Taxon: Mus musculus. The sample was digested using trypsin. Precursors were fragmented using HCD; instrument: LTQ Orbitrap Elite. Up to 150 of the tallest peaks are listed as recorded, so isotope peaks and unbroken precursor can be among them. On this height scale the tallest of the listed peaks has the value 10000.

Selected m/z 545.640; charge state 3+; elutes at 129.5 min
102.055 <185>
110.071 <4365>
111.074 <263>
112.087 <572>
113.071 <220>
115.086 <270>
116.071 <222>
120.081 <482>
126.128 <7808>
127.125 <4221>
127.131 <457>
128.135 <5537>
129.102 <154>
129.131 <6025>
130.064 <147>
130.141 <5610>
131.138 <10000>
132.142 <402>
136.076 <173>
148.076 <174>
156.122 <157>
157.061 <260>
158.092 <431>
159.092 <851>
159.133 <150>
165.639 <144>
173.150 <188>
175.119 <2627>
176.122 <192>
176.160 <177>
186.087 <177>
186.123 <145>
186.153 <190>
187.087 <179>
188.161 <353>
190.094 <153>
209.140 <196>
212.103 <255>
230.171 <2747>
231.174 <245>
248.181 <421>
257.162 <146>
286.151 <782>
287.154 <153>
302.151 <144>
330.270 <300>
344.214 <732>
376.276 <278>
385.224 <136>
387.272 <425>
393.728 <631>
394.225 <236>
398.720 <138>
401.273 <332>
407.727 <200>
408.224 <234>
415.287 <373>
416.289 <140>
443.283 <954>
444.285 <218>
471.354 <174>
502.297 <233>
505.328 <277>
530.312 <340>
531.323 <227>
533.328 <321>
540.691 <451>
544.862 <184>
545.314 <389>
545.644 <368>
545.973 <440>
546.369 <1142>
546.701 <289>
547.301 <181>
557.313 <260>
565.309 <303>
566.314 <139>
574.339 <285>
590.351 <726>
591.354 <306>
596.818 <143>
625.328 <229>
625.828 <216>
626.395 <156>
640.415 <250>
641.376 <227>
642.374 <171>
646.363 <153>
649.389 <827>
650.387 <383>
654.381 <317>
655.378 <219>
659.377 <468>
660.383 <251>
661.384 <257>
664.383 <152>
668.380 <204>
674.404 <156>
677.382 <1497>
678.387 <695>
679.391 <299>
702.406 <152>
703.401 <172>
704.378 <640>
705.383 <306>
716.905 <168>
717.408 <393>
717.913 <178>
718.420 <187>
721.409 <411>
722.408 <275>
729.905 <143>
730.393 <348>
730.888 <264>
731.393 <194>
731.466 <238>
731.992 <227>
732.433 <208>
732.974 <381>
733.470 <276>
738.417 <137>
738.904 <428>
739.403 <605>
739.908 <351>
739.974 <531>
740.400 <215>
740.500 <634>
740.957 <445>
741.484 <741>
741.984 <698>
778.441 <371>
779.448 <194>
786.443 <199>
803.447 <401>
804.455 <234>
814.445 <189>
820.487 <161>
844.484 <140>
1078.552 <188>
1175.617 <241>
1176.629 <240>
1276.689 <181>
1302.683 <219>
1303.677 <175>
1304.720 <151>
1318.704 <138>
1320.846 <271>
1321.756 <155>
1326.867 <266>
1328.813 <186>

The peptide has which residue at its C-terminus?
That is arginine (R).

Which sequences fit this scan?
[TMT6plex]-NVPNWHRDLVR 95%

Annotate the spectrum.
ion	m/z
reporter ion	131.138
reporter ion	126.128
reporter ion	129.131
reporter ion	130.141
reporter ion	128.135
imm H	110.071
reporter ion	127.125
intact tag	230.171
y1	175.119
b2	443.283
imm W	159.092
b1	344.214
imm R-NH3	112.087
reporter ion	127.131
y1-NH3	158.092
y3	387.272
reporter ion M+1	132.142
a2	415.287
y6-NH3	778.441
p(3+)	545.644
b4	654.381
imm H M+1	111.074
intact tag M+1	231.174
y9-NH3	1175.617
y9-NH3 M+1	1176.629
y4	502.297
y5-NH3	641.376
b4 M+1	655.378
b2 M+1	444.285
y6-NH3 M+1	779.448
y1 M+1	176.122
y8-NH3	1078.552
y5-NH3 M+1	642.374
y10(2+)	646.363
y2-NH3	257.162
y9(2+)	596.818
a2 M+1	416.289